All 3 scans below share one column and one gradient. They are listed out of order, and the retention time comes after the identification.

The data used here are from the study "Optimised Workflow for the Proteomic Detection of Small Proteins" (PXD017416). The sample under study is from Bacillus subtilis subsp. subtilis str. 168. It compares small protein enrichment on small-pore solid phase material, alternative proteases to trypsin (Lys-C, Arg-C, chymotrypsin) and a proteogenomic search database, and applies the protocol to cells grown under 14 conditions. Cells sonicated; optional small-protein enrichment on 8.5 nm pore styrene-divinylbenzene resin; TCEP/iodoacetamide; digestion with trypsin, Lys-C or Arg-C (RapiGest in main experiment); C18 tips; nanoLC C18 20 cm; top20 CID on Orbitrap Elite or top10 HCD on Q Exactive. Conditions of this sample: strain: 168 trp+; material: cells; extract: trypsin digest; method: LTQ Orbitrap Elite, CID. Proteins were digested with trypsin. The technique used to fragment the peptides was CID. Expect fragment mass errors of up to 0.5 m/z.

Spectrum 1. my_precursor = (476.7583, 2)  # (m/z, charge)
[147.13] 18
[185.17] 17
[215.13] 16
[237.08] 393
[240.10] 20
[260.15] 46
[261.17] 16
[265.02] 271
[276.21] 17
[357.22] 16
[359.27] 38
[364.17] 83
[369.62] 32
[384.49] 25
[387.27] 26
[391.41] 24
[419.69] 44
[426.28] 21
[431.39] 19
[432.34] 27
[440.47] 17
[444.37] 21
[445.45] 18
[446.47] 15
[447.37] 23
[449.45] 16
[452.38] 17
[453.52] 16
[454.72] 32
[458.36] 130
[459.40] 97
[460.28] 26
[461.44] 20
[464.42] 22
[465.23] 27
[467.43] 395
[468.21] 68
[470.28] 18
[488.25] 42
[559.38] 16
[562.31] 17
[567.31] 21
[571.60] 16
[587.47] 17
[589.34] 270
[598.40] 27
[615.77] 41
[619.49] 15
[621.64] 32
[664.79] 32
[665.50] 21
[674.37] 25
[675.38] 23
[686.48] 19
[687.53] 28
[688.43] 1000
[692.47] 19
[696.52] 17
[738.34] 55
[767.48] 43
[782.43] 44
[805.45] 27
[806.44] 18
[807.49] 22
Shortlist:
  TYVTNLNK	firm, 99%
Assignments: a2 at 237.08; b2 at 265.02; b3 at 364.17; y7^2 at 426.28; b4 at 465.23; parent-H2O^2 at 467.43; y4 at 488.25; y5 at 589.34; b6-H2O at 674.37; y6 at 688.43
RT: 27.5 min

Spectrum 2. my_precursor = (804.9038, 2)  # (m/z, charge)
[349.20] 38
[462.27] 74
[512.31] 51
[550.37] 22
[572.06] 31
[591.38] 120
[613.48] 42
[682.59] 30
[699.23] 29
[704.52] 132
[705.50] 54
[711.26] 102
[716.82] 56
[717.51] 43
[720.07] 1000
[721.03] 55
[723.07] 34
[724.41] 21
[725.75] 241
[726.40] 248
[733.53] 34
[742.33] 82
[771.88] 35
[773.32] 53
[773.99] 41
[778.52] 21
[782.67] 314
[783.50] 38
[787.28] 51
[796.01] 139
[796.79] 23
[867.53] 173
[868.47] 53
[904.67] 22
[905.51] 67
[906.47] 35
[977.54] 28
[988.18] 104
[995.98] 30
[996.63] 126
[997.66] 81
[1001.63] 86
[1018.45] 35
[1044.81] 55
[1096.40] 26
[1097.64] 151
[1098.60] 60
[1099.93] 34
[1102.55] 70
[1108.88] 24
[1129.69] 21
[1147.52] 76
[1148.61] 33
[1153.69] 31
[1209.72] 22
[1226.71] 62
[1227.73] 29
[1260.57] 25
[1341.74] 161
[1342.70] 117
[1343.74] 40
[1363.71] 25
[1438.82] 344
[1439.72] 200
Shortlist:
  (cam)-LPDETEYLELTTK	good, 85%
  none of these	speculative, 15%
Assignments: y3 at 349.20; y4 at 462.27; b4 at 512.31; y5 at 591.38; b5 at 613.48; y6 at 704.52; y6 13C at 705.50; y12^2 at 720.07; b6-H2O at 724.41; b6 at 742.33; parent-H2O^2 at 796.01; y7 at 867.53; y7 13C at 868.47; b7 at 905.51; b7 13C at 906.47; y8 at 996.63; y8 13C at 997.66; b8 at 1018.45; y9 at 1097.64; y9 13C at 1098.60; b9-H2O at 1129.69; b9 at 1147.52; b9 13C at 1148.61; y10-NH3 at 1209.72; y10 at 1226.71; y10 13C at 1227.73; b10 at 1260.57; y11 at 1341.74; y11 13C at 1342.70; y12 at 1438.82; y12 13C at 1439.72
RT: 100.0 min

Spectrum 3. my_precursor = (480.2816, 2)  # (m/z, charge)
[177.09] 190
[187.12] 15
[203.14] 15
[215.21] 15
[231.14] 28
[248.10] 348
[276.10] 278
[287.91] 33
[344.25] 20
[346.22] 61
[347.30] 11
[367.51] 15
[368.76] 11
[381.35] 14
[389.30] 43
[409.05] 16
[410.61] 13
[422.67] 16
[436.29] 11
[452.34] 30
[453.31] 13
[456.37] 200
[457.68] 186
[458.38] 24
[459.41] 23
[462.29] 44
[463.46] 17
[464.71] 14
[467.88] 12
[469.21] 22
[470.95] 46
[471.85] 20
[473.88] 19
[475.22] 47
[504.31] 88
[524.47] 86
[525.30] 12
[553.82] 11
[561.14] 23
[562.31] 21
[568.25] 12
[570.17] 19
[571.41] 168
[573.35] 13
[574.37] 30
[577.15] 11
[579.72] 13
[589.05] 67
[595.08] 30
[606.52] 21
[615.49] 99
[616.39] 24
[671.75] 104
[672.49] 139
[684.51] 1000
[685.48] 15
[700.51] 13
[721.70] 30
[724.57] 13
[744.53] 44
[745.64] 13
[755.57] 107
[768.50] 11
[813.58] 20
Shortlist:
  (cam)-FALDPVLK	good, 85%
  none of these	speculative, 15%
Assignments: a1 at 177.09; a2 at 248.10; b2 at 276.10; b3 at 389.30; y4 at 456.37; b4 at 504.31; y5 at 571.41; a6 at 672.49; y6 at 684.51; y6 13C at 685.48; y7 at 755.57; b7 at 813.58
RT: 102.5 min